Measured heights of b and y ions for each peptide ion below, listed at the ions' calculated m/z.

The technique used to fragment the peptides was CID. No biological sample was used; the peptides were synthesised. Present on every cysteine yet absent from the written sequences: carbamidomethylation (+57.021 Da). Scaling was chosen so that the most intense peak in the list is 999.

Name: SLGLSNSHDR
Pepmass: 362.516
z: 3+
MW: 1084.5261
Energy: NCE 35
# mz  Relative  Annotation
145.577  1  y2++
175.119  7  y1
201.123  101  b2
214.106  1  y3++
257.622  2  y4++
258.145  10  b3
290.146  3  y2
358.160  1  y6++
371.229  3  b4
414.702  23  y7++
427.205  4  y3
443.212  999  y8++
456.215  3  b9++
458.261  2  b5
499.754  7  y9++
514.237  9  y4
572.304  1  b6
628.280  1  y5
715.312  3  y6
828.396  1  y7
$$$$

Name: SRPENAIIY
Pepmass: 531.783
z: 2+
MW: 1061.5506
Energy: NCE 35
# mz  Relative  Annotation
182.081  122  y1
244.140  12  b2
295.165  298  y2
328.162  4  b6++
341.193  1  b3
384.704  122  b7++
408.249  9  y3
441.246  999  b8++
470.236  6  b4
479.286  9  y4
488.267  2  y8++
584.279  7  b5
593.329  3  y5
655.316  26  b6
722.372  1  y6
768.400  608  b7
819.425  22  y7
881.484  342  b8
$$$$

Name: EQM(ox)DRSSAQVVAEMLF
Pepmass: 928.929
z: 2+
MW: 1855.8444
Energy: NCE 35
# mz  Relative  Annotation
279.170  11  y2
405.144  3  b3
410.211  34  y3
461.190  5  b8++
520.171  4  b4
525.219  4  b9++
539.253  32  y4
574.754  14  b10++
610.291  69  y5
624.288  33  b11++
659.806  50  b12++
669.348  8  y12++
676.272  17  b5
709.359  67  y6
724.328  426  b13++
763.304  17  b6
789.848  704  b14++
808.427  39  y7
846.390  999  b15++
850.336  18  b7
864.408  27  y15++
921.373  30  b8
936.486  3  y8
1007.523  10  y9
1049.432  70  b9
1094.555  8  y10
1148.500  158  b10
1181.587  7  y11
1247.568  322  b11
1318.606  120  b12
1337.688  9  y12
1447.648  90  b13
1452.715  2  y13
1578.689  16  b14
1599.750  1  y14
$$$$

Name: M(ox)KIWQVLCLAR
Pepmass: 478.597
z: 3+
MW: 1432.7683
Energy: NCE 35
# mz  Relative  Annotation
175.119  205  y1
180.124  10  y3++
195.114  7  b3++
246.156  137  y2
260.139  147  y4++
276.138  43  b2
288.154  95  b4++
316.681  467  y5++
352.183  296  b5++
359.240  268  y3
366.215  132  y6++
389.222  90  b3
401.718  999  b6++
430.245  107  y7++
458.260  885  b7++
519.271  979  y4
523.284  67  y8++
538.275  168  b8++
575.301  106  b4
579.826  156  y9++
594.817  271  b9++
630.336  77  b10++
632.355  646  y5
643.874  250  y10++
703.360  123  b5
731.423  233  y6
802.428  256  b6
859.482  25  y7
915.512  23  b7
1075.543  3  b8
$$$$